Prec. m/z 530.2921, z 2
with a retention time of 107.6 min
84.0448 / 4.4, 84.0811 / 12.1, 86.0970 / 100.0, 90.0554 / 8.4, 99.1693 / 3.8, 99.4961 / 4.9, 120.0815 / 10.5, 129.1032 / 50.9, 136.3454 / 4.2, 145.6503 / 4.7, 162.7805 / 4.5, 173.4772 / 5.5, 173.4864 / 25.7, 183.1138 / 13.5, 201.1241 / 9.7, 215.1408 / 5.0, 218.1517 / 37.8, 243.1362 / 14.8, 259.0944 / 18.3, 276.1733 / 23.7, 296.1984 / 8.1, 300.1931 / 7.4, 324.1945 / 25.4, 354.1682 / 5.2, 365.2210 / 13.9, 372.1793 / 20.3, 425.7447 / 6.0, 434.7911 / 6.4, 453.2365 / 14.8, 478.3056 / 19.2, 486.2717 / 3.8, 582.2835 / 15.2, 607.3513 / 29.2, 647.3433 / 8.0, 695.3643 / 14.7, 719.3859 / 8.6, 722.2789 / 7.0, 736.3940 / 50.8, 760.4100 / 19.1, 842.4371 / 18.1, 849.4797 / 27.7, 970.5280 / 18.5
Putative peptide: [Gln->pyro-Glu]-QVIEELFKA
Match confidence: 0.99
Chemical formula: C50H78N10O15 | Share of listed intensity explained: 76% | Cleavages seen: 7 of 8 | Protein match: Asparaginyl-tRNA synthetase (NARS2, Q96I59) | Position in protein: 274-282 | Species: Homo sapiens | Precursor neutral mass: 1058.570 Da
Peaks accounted for:
84.0448 / 4.4 [a1+], 84.0811 / 12.1 [immonium K-NH3], 86.0970 / 100.0 [immonium L/I], 90.0554 / 8.4 [y1+], 99.1693 / 3.8 [?], 99.4961 / 4.9 [?], 120.0815 / 10.5 [immonium F], 129.1032 / 50.9 [?], 136.3454 / 4.2 [?], 145.6503 / 4.7 [?], 162.7805 / 4.5 [?], 173.4772 / 5.5 [?], 173.4864 / 25.7 [?], 183.1138 / 13.5 [a2+], 201.1241 / 9.7 [y2-NH3+], 215.1408 / 5.0 [int. IE-CO], 218.1517 / 37.8 [y2+], 243.1362 / 14.8 [int. IE], 259.0944 / 18.3 [int. EE], 276.1733 / 23.7 [int. FK], 296.1984 / 8.1 [a3+], 300.1931 / 7.4 [?], 324.1945 / 25.4 [b3+], 354.1682 / 5.2 [int. IEE-H2O], 365.2210 / 13.9 [y3+], 372.1793 / 20.3 [int. IEE], 425.7447 / 6.0 [?], 434.7911 / 6.4 [?], 453.2365 / 14.8 [b4+], 478.3056 / 19.2 [y4+], 486.2717 / 3.8 [?], 582.2835 / 15.2 [b5+], 607.3513 / 29.2 [y5+], 647.3433 / 8.0 [?], 695.3643 / 14.7 [b6+], 719.3859 / 8.6 [?], 722.2789 / 7.0 [?], 736.3940 / 50.8 [y6+], 760.4100 / 19.1 [?], 842.4371 / 18.1 [b7+], 849.4797 / 27.7 [y7+], 970.5280 / 18.5 [b8+]

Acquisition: Biological source: Homo sapiens. Sample details: run type: fraction series; strain: SK-N-MC expressing HLA-A*02:01; material: cells; health: Ewing sarcoma; treatment: untreated; extract: HLA class I peptides (bb7.2 immunoprecipitation); fraction: 6. Enzyme: none (no digestion step). Spectra from Orbitrap Fusion.